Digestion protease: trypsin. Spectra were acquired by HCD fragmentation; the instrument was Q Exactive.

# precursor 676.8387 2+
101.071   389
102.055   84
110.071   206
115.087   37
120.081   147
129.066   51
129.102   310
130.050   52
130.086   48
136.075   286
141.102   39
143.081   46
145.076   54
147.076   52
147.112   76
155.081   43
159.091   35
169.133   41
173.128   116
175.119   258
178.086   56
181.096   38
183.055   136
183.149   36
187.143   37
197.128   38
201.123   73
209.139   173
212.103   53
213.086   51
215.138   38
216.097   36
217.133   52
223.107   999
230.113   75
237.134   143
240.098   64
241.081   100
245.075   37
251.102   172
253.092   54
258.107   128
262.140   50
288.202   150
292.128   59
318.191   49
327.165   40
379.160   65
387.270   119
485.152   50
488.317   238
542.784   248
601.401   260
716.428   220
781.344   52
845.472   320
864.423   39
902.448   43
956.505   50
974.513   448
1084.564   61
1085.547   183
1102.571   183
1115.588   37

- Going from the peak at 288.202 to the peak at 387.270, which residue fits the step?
  The separation is 99.068, consistent with valine (V) at residue mass 99.068.

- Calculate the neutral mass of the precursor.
  1351.663 Da, which is the difference m/z − 1.00728 multiplied by 2.

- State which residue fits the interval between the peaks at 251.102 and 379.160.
  gap=128.058; residue=glutamine (Q); residue mass=128.059

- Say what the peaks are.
  175.119 is y(1) +R, 288.202 is y(2) +L, 387.270 is y(3) +V, 488.317 is y(4) +T, 601.401 is y(5) +L, 716.428 is y(6) +D, 845.472 is y(7) +E, 974.513 is y(8) +E, 1102.571 is y(9) +Q, 251.102 is b(2) +SY, 379.160 is b(3) +Q, 956.505 is y(8)-H2O, 1084.564 is y(9)-H2O, 1085.547 is y(9)-NH3, 542.784 is y(9)-H2O^2, 223.107 is a(2), 173.128 is internal TV-CO, 187.143 is internal LT-CO, 197.128 is internal LT-H2O, 201.123 is internal TV, 215.138 is internal LT, 230.113 is internal QE-CO, 240.098 is internal QE-H2O, 245.075 is internal ED, 258.107 is internal QE, 292.128 is internal YQ, 101.071 is Q immonium, 102.055 is E immonium, 136.075 is Y immonium

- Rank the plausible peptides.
  1) SYQEEDLTVLR | near certain, 99%

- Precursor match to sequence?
  Computed m/z 676.8383, giving +0.7 ppm error.

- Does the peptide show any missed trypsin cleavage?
  There are none.

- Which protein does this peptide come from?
  Kinesin heavy chain 73, isoform E (Khc-73, A0A0B4KFR5), residues 1057 to 1067; number of other genes with the same peptide: 1.

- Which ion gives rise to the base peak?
  mz=223.107; ion=a(2); description=the first 2 residues (SY), charge 1+, minus CO